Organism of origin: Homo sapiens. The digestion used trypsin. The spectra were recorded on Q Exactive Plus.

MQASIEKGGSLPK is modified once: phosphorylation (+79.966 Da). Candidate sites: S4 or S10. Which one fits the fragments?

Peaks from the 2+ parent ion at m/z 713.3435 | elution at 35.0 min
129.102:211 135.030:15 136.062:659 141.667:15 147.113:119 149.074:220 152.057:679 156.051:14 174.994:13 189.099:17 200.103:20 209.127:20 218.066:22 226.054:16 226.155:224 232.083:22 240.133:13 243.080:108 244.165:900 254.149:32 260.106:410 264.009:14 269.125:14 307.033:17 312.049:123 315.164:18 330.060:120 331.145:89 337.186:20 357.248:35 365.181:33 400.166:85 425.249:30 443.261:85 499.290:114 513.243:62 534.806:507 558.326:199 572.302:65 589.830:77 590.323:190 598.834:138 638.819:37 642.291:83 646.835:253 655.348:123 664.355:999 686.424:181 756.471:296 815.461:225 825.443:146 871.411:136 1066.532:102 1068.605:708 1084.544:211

The modification lies on S4, hence MQAS(ph)IEKGGSLPK. y6 at 558.326, y7 at 686.424 and y8 at 815.461 will fit S4 but will not fit S10.

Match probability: 99%
Interpreted peaks: 129.10 y1-H2O | 147.11 y1 | 200.10 int QA | 226.16 y2-H2O | 243.08 b2-NH3 | 244.17 y2 | 260.11 b2 | 315.16 int EKG | 331.15 b3 | 357.25 y3 | 400.17 b4-H3PO4 | 499.29 y10-H3PO4^2 | 513.24 b5-H3PO4 | 534.81 y11-H3PO4^2 | 558.33 y6 | 598.83 y12-H3PO4^2 | 638.82 y12-H2O^2 | 642.29 b6-H3PO4 | 664.36 prec-H3PO4^2 | 686.42 y7 | 815.46 y8 | 1068.61 y11-H3PO4 | 1084.54 b11-H3PO4